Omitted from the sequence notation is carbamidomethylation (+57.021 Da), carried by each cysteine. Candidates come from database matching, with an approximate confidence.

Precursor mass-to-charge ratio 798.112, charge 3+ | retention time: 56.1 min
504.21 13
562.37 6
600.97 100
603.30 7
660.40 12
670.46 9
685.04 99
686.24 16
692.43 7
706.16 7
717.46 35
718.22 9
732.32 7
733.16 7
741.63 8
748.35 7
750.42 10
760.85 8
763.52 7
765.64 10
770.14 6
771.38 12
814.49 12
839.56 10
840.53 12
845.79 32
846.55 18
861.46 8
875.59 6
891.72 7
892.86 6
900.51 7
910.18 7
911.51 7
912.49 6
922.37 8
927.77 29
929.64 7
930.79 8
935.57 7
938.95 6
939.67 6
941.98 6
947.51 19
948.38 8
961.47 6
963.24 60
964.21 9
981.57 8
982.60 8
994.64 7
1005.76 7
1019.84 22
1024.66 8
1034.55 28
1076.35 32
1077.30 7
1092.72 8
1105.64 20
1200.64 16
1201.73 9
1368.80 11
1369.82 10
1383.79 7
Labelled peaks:
600.97: y11 2+
670.46: y6
685.04: y13 2+
741.63: y14 2+
814.49: b7
911.51: b8
927.77: y17 2+
935.57: y8
963.24: y18 2+
1019.84: y19 2+
1024.66: b9
1076.35: y20 2+
1200.64: y11
1201.73: y11 isotope
1368.80: y13
1369.82: y13 isotope
Ranking:
- IQLIAM[+15.9949]QPIPAPPAQHPVLADR: 0.99
Chemical formula: C108H178N30O29S
Intensity explained: 48%
Neutral mass: 2391.314 Da
Stretches of unproven order: I1-Q2, M6-Q7, P10-A11, P12-A14, Q15-H16, P17-R22

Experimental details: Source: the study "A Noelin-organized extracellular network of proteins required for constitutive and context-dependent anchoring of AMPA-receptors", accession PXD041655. The study's record names Mus musculus and Rattus norvegicus. Experimental condition: method: Orbitrap Elite, nanoLC-MS/MS, CID top-10, positive; genotype: Noelin-1 knockout; treatment: affinity purification with anti-Noelin-1 antibody (commercial). Digestion enzyme: trypsin. The method of fragmentation was CID. Low-resolution MS/MS; allow 0.5 m/z on fragment masses.